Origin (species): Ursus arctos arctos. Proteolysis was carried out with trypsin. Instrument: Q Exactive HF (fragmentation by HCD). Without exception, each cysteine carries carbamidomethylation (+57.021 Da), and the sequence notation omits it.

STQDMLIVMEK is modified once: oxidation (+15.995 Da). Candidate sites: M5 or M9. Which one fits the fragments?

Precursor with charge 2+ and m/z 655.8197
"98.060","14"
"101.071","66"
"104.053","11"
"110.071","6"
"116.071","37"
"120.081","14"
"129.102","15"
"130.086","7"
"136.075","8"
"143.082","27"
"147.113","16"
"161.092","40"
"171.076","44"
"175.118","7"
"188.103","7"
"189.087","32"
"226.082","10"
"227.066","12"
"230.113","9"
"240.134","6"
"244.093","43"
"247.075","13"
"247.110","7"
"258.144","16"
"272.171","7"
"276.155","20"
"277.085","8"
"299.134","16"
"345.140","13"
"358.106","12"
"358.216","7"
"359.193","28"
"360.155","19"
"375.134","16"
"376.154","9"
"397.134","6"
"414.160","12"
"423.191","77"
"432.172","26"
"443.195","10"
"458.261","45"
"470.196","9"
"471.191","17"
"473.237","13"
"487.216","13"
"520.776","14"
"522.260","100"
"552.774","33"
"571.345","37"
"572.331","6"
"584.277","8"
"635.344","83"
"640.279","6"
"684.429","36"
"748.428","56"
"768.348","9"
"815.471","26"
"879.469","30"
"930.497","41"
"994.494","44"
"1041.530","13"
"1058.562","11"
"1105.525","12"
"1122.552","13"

Site assignment: M9 (STQDMLIVM[Oxidation]EK). y3 at 423.191, y4 at 522.260 and y5 at 635.344: consistent with M9, not with M5.

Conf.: almost certain, 99%
Ions assigned: 101.071 Q immonium | 104.053 M immonium | 129.102 y1-H2O | 130.086 y1-NH3 | 147.113 y1 | 161.092 a2 | 171.076 b2-H2O | 189.087 b2 | 230.113 int. TQ | 244.093 int. QD | 247.075 int. DM | 247.110 int. VM[Oxidation] | 258.144 y2-H2O | 276.155 y2 | 277.085 int. M[Oxidation]E | 299.134 b3-H2O | 345.140 int. TQD | 358.216 int. MLI | 359.193 y3-CH4SO | 375.134 int. QDM | 376.154 int. VM[Oxidation]E | 414.160 b4-H2O | 423.191 y3 | 432.172 b4 | 458.261 y4-CH4SO | 522.260 y4 | 552.774 y9-H2O++ | 571.345 y5-CH4SO | 635.344 y5 | 684.429 y6-CH4SO | 748.428 y6 | 815.471 y7-CH4SO | 879.469 y7 | 930.497 y8-CH4SO | 994.494 y8 | 1058.562 y9-CH4SO | 1105.525 y9-NH3 | 1122.552 y9